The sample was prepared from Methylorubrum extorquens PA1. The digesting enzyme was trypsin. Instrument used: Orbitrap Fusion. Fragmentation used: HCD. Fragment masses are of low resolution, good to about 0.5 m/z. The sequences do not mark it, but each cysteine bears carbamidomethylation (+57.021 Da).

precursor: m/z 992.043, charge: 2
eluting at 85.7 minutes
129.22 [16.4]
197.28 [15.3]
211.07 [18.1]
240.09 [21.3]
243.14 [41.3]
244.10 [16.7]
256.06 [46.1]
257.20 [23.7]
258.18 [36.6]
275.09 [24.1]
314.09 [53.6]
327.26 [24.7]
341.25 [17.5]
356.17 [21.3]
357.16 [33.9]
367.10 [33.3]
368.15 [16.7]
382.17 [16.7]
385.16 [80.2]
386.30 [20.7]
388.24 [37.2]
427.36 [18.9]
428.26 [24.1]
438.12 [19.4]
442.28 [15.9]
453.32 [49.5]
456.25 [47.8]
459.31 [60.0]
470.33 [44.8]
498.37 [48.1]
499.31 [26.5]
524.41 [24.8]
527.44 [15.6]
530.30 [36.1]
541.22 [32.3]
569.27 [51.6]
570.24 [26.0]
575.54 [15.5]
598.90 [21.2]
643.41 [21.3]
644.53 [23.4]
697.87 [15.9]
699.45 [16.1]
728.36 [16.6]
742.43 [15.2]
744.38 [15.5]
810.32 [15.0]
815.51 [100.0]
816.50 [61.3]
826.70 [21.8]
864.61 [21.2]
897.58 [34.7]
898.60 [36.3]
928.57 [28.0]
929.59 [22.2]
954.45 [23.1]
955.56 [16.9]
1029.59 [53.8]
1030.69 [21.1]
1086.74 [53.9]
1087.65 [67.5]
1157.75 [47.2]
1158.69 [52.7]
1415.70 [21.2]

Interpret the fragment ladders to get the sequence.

The precursor, m/z 992.043 with charge state 2+, has neutral mass 1982.071 Da.

y series, C-terminal residue first, counted from water plus a proton (19.018):
y2 275.09: +256.07 = perhaps K/Q + K/Q
y3 388.24: +113.15 = L/I
y4 459.31: +71.07 = A
y5 530.30: +70.99 = A
y6 643.41: +113.11 = L/I
y8 815.51: +172.10 = possibly A + T, or D + G (order not shown)
y9 928.57: +113.06 = L/I
y10 1029.59: +101.02 = T
y11 1086.74: +57.15 = G
y12 1157.75: +71.01 = A
Remainder from the last y ion to MH+: 825.33 = a gap (residues unknown)

From the N-terminus, the b series, with one proton (1.007) as its origin:
b? 256.06: +255.05 = possibly R + V (order not shown)
b? 385.16: +129.10 = E
b? 498.37: +113.21 = L/I
b? 569.27: +70.90 = A
b? 897.58: +328.31 = a gap (residues unknown)
b? 954.45: +56.87 = G

Joining the ladders at b 569.27 and y 1157.75: 257.07 = possibly A + W, or C(+57.02) + P, or E + K/Q, or R + T (order not shown)

Result: [255.05 Da]ELA[257.07 Da]AGTL[172.10 Da]LAAL[256.07 Da], incomplete where a mass is shown. L is written for L/I.

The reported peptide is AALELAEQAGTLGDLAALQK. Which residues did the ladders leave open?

255.05 Da is AAL, whose residues add up to 255.158.
257.07 Da is EQ, whose residues add up to 257.101.
172.10 Da is GD, whose residues add up to 172.048.
256.07 Da is QK, whose residues add up to 256.154.
The whole peptide comes to 1982.068 Da, against 1982.071 measured.

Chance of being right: 99%
Peak annotations: b3 256.06 | y2 275.09 | b4-H2O 367.10 | b4 385.16 | b4 isotope 386.30 | y3 388.24 | y4-NH3 442.28 | y4 459.31 | a5 470.33 | b5 498.37 | y5 530.30 | b6 569.27 | b6 isotope 570.24 | y6 643.41 | y8 815.51 | y8 isotope 816.50 | y17 2+ 864.61 | b9 897.58 | y9 928.57 | b10 954.45 | b10 isotope 955.56 | y10 1029.59 | y10 isotope 1030.69 | y11 1086.74 | y12 1157.75